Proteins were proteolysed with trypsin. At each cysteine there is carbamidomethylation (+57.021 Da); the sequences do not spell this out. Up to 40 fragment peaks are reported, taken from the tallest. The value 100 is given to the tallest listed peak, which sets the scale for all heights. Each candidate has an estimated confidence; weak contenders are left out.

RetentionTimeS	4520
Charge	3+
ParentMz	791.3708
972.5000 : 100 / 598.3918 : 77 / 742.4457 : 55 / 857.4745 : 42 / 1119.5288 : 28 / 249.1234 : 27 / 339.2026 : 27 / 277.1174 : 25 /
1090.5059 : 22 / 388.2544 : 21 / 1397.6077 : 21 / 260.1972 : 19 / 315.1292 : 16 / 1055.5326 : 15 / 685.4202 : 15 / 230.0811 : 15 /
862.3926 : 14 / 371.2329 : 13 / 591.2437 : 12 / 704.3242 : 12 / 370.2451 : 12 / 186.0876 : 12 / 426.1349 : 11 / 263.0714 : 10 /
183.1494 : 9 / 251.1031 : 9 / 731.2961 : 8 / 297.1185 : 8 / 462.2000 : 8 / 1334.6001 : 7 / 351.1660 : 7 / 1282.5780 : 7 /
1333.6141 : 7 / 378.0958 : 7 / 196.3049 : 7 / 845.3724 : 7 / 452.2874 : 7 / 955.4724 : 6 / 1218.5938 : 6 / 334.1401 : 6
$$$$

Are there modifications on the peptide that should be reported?
Yes. To be listed: oxidation on M12.

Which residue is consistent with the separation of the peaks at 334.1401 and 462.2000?
For a gap of 128.0599, the match is glutamine (Q), with residue mass 128.0586.

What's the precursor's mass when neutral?
2371.091 Da, the result of (m/z minus 1.00728) times 3.

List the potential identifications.
- FEGQELSAIDYM[+15.9949]DDGSPIQLK - high, 99%

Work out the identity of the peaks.
972.5000: y9, 598.3918: y5, 742.4457: y7, 857.4745: y8, 1119.5288: y10, 249.1234: a2, 339.2026: internal PIQ, 277.1174: b2, 1090.5059: b10, 388.2544: y3, 1397.6077: y12, 260.1972: y2, 315.1292: internal EGQ, 1055.5326: y10-CH4SO, 685.4202: y6, 862.3926: b8, 371.2329: y3-NH3, 591.2437: b5, 704.3242: b6, 370.2451: y3-H2O, 186.0876: internal GQ, 426.1349: internal DYM[+15.9949], 263.0714: internal M[+15.9949]D, 297.1185: internal EGQ-H2O, 462.2000: b4, 378.0958: internal M[+15.9949]DD, 845.3724: b8-NH3, 452.2874: internal PIQL, 955.4724: y9-NH3, 1218.5938: y11-CH4SO, 334.1401: b3

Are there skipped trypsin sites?
No site was missed.

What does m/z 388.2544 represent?
The peak at m/z 388.2544 is the ion y3, which here means the last 3 residues (QLK), charge 1+.